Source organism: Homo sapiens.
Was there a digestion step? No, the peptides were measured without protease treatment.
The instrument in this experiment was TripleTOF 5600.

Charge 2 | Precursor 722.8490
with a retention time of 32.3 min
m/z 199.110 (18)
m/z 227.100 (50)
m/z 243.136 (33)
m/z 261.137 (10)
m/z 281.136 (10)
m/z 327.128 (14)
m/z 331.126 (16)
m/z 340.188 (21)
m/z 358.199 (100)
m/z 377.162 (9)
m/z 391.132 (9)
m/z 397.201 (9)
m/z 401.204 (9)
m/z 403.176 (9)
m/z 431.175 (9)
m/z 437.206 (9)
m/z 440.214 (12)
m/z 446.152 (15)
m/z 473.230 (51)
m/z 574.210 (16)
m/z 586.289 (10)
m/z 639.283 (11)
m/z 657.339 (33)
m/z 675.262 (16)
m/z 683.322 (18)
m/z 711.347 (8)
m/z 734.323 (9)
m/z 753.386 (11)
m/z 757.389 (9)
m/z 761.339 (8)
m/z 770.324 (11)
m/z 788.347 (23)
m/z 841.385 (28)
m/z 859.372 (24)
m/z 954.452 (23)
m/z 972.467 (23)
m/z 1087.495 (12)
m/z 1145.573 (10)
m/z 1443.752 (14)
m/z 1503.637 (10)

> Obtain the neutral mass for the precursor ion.
M = (m/z − 1.00728) × 2 = 1443.683 Da.

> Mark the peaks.
358.20: y3
473.23: y4
657.34: y6
331.13: b3
446.15: b4
574.21: b5
675.26: b6
788.35: b7
859.37: b8
972.47: b9
1087.50: b10
243.14: y2-18
340.19: y3-18
770.32: b7-18
841.39: b8-18
954.45: b9-18
199.11: int(PE-28)
227.10: int(PE)

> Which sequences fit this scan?
* DSQDQTLALDPEL	0.99

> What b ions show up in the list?
b3, b4, b5, b6, b7, b8, b9 and b10.